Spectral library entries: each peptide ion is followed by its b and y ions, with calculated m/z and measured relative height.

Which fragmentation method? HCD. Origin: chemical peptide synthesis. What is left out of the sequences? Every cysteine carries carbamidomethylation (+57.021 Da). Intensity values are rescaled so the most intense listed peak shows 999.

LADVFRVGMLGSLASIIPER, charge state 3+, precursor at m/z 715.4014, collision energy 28
175.119[104] [y1]
185.128[162] [b2]
300.155[140] [b3]
399.224[90] [b4]
401.214[364] [y3]
514.298[496] [y4]
551.807[31] [b10++]
623.834[168] [b12++]
627.382[332] [y5]
680.376[93] [b13++]
702.393[94] [b6]
714.414[822] [y6]
715.895[999] [b14++]
759.411[41] [b15++]
785.452[777] [y7]
801.462[49] [b7]
858.483[49] [b8]
985.568[50] [y9]
989.524[132] [b9]
1042.589[135] [y10]
1159.629[48] [b11]
1246.661[177] [b12]

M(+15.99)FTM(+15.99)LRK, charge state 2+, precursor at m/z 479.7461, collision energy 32
147.113[96] [y1]
282.170[15] [y4++]
295.111[339] [b2]
303.214[124] [y2]
332.694[167] [y5++]
396.159[84] [b3]
406.228[200] [y6++]
416.298[158] [y3]
543.194[12] [b4]
563.333[270] [y4]
664.381[999] [y5]
811.449[301] [y6]

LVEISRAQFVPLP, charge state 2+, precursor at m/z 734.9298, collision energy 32
116.071[471] [y1]
213.160[154] [b2]
229.155[61] [y2]
326.207[358] [y3]
342.202[64] [b3]
425.276[33] [y4]
449.261[93] [b8++]
455.286[11] [b4]
522.795[184] [b9++]
542.318[5] [b5]
572.330[30] [b10++]
620.856[30] [b11++]
698.420[33] [b6]
769.457[28] [b7]
897.515[140] [b8]
927.541[6] [y8]
1014.573[35] [y9]
1044.584[355] [b9]
1127.657[33] [y10]
1143.652[999] [b10]
1240.705[11] [b11]
1256.700[58] [y11]
1353.789[193] [b12]

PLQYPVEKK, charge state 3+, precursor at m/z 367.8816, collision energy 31
147.113[393] [y1]
211.144[620] [b2]
275.208[320] [y2]
300.689[218] [y5++]
339.203[999] [b3]
382.221[51] [y6++]
404.250[302] [y3]
502.266[556] [b4]
599.319[29] [b5]
600.372[430] [y5]
763.435[139] [y6]